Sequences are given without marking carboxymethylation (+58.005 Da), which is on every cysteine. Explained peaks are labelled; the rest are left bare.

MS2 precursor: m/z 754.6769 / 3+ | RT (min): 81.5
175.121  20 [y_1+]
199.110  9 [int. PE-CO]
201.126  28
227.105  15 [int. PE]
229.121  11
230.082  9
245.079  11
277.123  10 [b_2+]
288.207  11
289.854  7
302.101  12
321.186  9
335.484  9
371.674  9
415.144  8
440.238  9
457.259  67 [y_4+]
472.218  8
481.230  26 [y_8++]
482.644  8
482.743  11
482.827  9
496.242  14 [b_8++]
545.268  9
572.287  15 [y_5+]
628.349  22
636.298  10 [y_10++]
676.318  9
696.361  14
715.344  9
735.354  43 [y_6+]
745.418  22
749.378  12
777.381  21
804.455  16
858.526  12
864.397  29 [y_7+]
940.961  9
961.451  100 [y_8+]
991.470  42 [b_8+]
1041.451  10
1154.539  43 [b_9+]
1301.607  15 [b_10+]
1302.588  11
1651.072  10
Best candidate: IM(diox)YSHLVDYFPEYDGPQR [85%]; other [15%]
Calculated monoisotopic mass: 2261.0099 Da
Precursor mass error: -0.5 ppm
Backbone bonds with an ion: 9 of 17
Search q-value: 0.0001

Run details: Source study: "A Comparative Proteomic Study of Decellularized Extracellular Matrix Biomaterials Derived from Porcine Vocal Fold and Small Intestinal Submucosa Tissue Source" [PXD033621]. The material is from Sus scrofa. Experimental condition: material: small intestinal submucosa; treatment: decellularized (commercial). The proteins underwent trypsin digestion. Which instrument? Orbitrap Fusion.